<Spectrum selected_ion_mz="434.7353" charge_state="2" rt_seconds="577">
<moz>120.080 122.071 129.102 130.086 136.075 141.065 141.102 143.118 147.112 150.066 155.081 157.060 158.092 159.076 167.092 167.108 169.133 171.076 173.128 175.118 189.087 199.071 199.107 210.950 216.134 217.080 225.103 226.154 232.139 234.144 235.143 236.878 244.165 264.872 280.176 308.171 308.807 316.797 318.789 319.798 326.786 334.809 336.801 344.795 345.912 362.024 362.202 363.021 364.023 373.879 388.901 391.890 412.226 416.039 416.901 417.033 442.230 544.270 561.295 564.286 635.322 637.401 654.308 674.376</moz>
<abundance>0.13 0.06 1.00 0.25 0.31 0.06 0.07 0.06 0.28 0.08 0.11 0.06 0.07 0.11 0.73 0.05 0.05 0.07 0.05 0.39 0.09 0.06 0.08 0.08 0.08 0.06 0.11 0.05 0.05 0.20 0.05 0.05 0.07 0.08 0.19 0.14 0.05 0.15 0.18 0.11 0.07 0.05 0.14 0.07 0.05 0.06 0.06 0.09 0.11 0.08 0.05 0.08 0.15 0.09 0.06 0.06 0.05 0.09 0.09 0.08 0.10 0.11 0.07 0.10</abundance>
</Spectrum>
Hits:
* H[+57.0215]IQAGASK: 55%
* [+57.0215]-HIQAGASK: 35%
The fragments leave the site open.
Peak annotations (best match): y1-H2O at 129.102, y1-NH3 at 130.086, y1 at 147.112, a1 at 167.092, y2-H2O at 216.134, y2 at 234.144, a2 at 280.176, b2 at 308.171, y4 at 362.202, y6-NH3 at 544.270, y6 at 561.295, b5 at 564.286, b6 at 635.322, y7 at 674.376

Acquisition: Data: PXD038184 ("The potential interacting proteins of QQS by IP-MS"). This one is from Arabidopsis thaliana. The sample: material: anthers; time: flower stage 12-15; extract: immunoprecipitate. Digested with trypsin. Peptides were fragmented with HCD and the spectra were recorded on LTQ.